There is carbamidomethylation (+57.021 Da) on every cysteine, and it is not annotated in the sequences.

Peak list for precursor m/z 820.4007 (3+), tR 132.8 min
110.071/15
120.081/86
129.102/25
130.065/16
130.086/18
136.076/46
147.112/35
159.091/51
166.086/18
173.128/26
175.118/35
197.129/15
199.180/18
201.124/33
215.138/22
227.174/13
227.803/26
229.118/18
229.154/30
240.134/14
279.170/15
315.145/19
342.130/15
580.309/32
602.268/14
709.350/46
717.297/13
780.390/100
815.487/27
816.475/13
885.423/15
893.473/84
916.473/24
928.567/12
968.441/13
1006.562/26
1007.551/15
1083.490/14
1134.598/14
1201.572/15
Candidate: VGNEWMYSSAAEQLLAEYIER
Estimated probability: 0.90
Mods: none
Precursor mass error: +13.3 ppm
Explained intensity: 46%
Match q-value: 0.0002
Source protein: 5'-3' exoribonuclease 1 (Xrn1, P97789)
Position in protein: 973-993
Observed mass: 2458.180 Da
Residues the ladder does not order: V1-M6, Y7-E12, Y18-E20
Peak identities: 175.118 is y1 +R; 580.309 is y4 +YIE; 709.350 is y5 +E; 780.390 is y6 +A; 893.473 is y7 +L; 1006.562 is y8 +L; 1134.598 is y9 +Q; 717.297 is b6; 129.102 is a2; 199.180 is internal LL-28; 227.174 is internal LL; 136.076 is immonium Y; 159.091 is immonium W

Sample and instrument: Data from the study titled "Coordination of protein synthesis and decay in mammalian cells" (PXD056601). Sampled organism(s): Mus musculus. Proteolysis: trypsin. Acquisition: HCD on Orbitrap Exploris 480.